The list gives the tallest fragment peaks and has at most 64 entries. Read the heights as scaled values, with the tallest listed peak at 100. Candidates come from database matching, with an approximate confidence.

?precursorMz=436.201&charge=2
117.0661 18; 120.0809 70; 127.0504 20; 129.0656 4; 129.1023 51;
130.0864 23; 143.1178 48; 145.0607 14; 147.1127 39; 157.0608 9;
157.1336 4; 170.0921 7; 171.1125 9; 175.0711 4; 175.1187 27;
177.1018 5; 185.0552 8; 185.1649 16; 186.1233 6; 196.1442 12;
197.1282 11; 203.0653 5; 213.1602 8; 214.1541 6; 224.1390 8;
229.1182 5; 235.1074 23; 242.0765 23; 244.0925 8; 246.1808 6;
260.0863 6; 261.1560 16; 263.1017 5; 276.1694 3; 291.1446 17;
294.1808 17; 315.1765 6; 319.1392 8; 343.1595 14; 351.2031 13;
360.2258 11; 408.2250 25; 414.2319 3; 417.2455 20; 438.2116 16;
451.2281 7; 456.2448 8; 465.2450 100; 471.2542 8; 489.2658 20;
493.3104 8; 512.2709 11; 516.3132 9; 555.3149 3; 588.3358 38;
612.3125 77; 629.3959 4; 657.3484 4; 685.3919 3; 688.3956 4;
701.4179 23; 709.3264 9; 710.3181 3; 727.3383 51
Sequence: GSDFGGGFK
Posterior probability: 99%
PTMs: none | Calculated mass: 870.3872 Da | Share of listed intensity explained: 58% | Backbone bonds with an ion: 7 of 8 | Source protein: Pro-resilin-like (102654371, A0A7M7LM82) | Protein positions: 118-126 | Taxon: Apis mellifera | Order taken from the database: G1-S2
Ion assignments:
m/z 117.07: a2
m/z 120.08: F immonium
m/z 127.05: b2-H2O
m/z 129.10: y1-H2O
m/z 130.09: y1-NH3
m/z 145.06: b2
m/z 147.11: y1
m/z 175.07: int. SD-CO
m/z 185.06: int. SD-H2O
m/z 203.07: int. SD
m/z 235.11: int. DF-CO
m/z 242.08: b3-H2O
m/z 260.09: b3
m/z 263.10: int. DF
m/z 276.17: y2-H2O
m/z 294.18: y2
m/z 319.14: int. FGGG
m/z 351.20: y3
m/z 408.23: y4
m/z 465.25: y5
m/z 612.31: y6
m/z 709.33: y7-H2O
m/z 710.32: y7-NH3
m/z 727.34: y7

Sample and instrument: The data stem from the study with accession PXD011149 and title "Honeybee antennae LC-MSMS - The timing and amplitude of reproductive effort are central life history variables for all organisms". The specimen is from Apis mellifera. The enzyme used for digestion was trypsin. Tandem mass spectra were obtained on Q Exactive.